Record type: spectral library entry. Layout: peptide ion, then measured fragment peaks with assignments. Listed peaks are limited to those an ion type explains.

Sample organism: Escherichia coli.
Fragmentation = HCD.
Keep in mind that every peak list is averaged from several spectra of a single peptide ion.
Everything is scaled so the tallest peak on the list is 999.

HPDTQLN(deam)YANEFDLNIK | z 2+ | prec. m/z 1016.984
101.071,181 immonium Q
110.071,799 immonium H
120.081,372 immonium F
129.102,356 y1-H2O
130.086,262 y1-NH3
136.076,313 immonium Y
147.113,538 y1
185.092,95 internal PD-CO
186.087,104 internal AN
213.087,203 internal PD
230.114,105 internal TQ
235.119,999 b2
242.150,106 internal QL
244.093,213 internal NE
260.197,376 y2
263.103,81 internal FD
314.135,129 internal PDT
315.131,111 internal ANE
332.135,540 b3-H2O
343.162,81 internal DLN
350.144,93 b3
357.214,148 y3-NH3
374.241,241 y3
442.193,201 internal PDTQ
487.324,202 y4
506.188,110 internal NEFD
555.278,111 internal PDTQL
561.242,117 b5-H2O
579.253,142 b5
602.350,97 y5
664.343,88 a6
674.326,118 b6-H2O
692.337,212 b6
749.423,90 y6
789.352,242 b7-H2O
807.366,169 b7
952.419,128 b8-H2O
970.429,159 b8
1023.461,106 b9-H2O
1041.467,121 b9
1063.545,87 y9
1226.609,90 y10
1266.551,77 b11-H2O
1341.645,96 y11
1528.647,112 b13-H2O
1546.655,98 b13
Reliability: 0.99

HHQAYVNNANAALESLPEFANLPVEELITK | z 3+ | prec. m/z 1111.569
248.162,50 y2
275.127,50 b2
374.173,59 internal PEF
445.211,39 internal PEFA
457.273,57 internal ELIT
518.245,72 b9^2
559.254,53 internal PEFAN
575.267,166 b10^2
602.271,61 b11-NH3^2
610.786,540 b11^2
637.291,78 b5
637.792,109 b12-NH3^2
646.304,539 b12^2
694.334,45 b13-NH3^2
702.847,220 b13^2
736.357,106 b6
767.367,168 b14^2
800.442,150 y14^2
801.879,286 b15-H2O^2
810.886,105 b15^2
850.405,72 b7
858.422,93 b16-H2O^2
867.426,51 b16^2
928.541,459 y8
964.445,44 b8
1035.477,90 b9
1041.628,83 y9
1149.530,76 b10
1155.674,127 y10
1220.564,103 b11
1226.707,124 y11
1291.603,143 b12
1373.780,99 y12
1404.684,53 b13
1533.731,55 b14
1582.855,54 y14-NH3
1599.875,999 y14
1620.762,38 b15
1705.845,38 a16
1712.944,42 y15
1715.836,84 b16-H2O
1733.852,167 b16
1800.002,56 y16
Reliability: 0.99